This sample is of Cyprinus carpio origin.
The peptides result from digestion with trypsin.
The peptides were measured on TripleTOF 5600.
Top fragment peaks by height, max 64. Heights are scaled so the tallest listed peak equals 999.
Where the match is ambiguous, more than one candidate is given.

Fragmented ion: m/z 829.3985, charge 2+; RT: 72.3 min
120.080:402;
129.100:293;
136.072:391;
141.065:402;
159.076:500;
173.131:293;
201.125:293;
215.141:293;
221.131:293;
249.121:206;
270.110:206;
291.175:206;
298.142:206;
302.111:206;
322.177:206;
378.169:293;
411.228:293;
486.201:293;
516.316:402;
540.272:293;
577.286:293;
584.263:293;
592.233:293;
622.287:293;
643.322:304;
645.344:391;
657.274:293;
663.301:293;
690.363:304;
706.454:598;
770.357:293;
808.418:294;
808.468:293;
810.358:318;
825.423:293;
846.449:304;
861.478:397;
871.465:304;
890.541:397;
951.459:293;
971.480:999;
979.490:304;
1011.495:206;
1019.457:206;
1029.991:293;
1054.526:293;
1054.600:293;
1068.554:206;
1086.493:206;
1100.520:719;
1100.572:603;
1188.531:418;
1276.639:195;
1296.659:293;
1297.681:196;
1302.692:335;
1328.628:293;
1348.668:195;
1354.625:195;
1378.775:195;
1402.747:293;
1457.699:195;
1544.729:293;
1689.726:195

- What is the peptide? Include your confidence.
  1) LSEDLEYYELLDR [0.99]

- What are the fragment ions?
  173.131 -> a2; 201.125 -> b2; 516.316 -> y4; 540.272 -> b5-18; 808.418 -> y6; 971.480 -> y7; 1100.520 -> y8; 1328.628 -> y10; 1457.699 -> y11; 1544.729 -> y12